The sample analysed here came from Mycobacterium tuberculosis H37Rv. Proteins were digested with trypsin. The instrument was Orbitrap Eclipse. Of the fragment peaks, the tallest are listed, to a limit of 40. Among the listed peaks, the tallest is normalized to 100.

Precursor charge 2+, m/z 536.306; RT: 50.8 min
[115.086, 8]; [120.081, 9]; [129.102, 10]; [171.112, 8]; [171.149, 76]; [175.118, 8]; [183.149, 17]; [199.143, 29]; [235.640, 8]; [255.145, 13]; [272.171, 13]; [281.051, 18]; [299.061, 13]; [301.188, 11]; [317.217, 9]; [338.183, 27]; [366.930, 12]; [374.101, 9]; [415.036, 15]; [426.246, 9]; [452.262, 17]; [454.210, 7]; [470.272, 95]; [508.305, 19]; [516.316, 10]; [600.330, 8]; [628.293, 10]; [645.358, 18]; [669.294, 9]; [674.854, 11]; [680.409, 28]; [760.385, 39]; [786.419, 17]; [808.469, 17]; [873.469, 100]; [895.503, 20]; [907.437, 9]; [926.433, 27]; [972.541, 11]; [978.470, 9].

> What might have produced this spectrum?
#1 VVLDEAQAVK [99%]

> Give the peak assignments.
{"129.102": "y1-H2O", "171.149": "a2", "199.143": "b2", "317.217": "y3", "516.316": "y5", "645.358": "y6", "760.385": "y7", "873.469": "y8", "972.541": "y9"}
Looks chimeric with: SGLSQTHSGAPIPTPR [z=3] - y1 175.118, y2 272.171, y4 470.272, y6 680.409, y8 808.469, y9 895.503, b10 926.433